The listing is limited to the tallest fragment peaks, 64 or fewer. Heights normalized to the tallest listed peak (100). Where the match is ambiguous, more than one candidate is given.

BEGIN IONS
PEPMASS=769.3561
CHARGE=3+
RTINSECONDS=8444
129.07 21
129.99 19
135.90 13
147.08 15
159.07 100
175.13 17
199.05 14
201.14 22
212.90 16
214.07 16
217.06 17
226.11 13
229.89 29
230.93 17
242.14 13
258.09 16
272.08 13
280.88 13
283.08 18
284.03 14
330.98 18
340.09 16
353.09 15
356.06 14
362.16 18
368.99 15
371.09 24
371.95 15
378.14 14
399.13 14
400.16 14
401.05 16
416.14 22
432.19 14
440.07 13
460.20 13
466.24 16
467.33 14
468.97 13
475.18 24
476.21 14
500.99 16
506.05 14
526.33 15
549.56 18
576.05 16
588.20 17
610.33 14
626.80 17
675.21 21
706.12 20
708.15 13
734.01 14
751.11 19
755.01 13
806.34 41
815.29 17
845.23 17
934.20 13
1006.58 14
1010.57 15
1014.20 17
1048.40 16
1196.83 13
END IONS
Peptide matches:
#1 DNWVSFM[Oxidation]DTM[Oxidation]LQMSILGSAK	95%
Calculated monoisotopic mass: 2305.0429 Da
Error: +1.6 ppm
Explained intensity: 33%
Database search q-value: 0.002
Protein match: Fatty acid synthase (FASN, P49327)
Location: 1024-1043
Species: Homo sapiens
Neutral mass: 2305.046 Da
Order not shown by the fragments: D1-N2, V4-M7, D8-Q12, G17-A19
Ion assignments:
- y1-H2O, 129.07
- y1, 147.08
- imm(W), 159.07
- b2-NH3, 212.90
- b2, 229.89
- y4, 362.16
- b3-NH3, 399.13
- b3, 416.14
- y5, 475.18
- y6, 588.20
- y7, 675.21
- y13++, 706.12
- b12++, 751.11
- y8, 806.34

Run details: The sample material stems from Homo sapiens. The peptides come from proteins digested with trypsin. Recorded on Orbitrap Fusion Lumos. Fragments were measured at unit resolution, so match them within 0.5 m/z.